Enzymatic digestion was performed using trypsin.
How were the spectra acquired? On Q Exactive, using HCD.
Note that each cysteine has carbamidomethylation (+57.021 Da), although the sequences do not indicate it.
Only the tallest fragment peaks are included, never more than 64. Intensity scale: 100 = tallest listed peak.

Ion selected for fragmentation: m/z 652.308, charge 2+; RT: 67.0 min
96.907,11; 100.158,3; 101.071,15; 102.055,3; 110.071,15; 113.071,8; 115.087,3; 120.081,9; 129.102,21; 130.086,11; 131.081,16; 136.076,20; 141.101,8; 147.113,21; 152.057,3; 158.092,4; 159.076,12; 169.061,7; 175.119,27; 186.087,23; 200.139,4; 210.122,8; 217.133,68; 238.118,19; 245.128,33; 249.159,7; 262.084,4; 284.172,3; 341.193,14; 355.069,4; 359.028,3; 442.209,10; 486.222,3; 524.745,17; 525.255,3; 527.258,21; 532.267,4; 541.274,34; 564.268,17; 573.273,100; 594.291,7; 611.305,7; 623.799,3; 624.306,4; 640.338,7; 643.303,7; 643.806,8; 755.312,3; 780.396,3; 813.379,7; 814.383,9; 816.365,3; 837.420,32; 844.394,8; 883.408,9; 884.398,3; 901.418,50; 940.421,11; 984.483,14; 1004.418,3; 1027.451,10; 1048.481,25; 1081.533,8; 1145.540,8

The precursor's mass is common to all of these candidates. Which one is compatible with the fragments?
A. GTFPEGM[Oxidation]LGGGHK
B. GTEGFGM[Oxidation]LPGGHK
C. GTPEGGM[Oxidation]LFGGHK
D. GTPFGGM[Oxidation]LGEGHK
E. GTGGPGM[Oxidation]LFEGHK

Candidate D, GTPFGGM[Oxidation]LGEGHK. In terms of matched b and y ions, the counts are 8 for A, 7 for B, 9 for C, 13 for D and 7 for E.

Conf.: confident
Marked peaks:
* 147.113 = y1
* 284.172 = y2
* 341.193 = y3
* 527.258 = y5
* 640.338 = y6
* 844.394 = y8
* 901.418 = y9
* 1048.481 = y10
* 524.745 = y10(2+)
* 1145.540 = y11
* 573.273 = y11(2+)
* 623.799 = y12(2+)
* 159.076 = b2
* 129.102 = y1-H2O
* 130.086 = y1-NH3
* 780.396 = y8-CH4SO
* 837.420 = y9-CH4SO
* 883.408 = y9-H2O
* 884.398 = y9-NH3
* 984.483 = y10-CH4SO
* 541.274 = y11-CH4SO(2+)
* 564.268 = y11-H2O(2+)
* 238.118 = b3-H2O
* 442.209 = b5-H2O
* 816.365 = b9-H2O
* 131.081 = a2
* 643.303 = p-H2O(2+)
* 643.806 = p-NH3(2+)
* 217.133 = internal PF-CO
* 245.128 = internal PF
* 262.084 = internal GGM[Oxidation]
* 102.055 = imm E
* 110.071 = imm H
* 120.081 = imm F
* 624.306 = y12(2+) isotope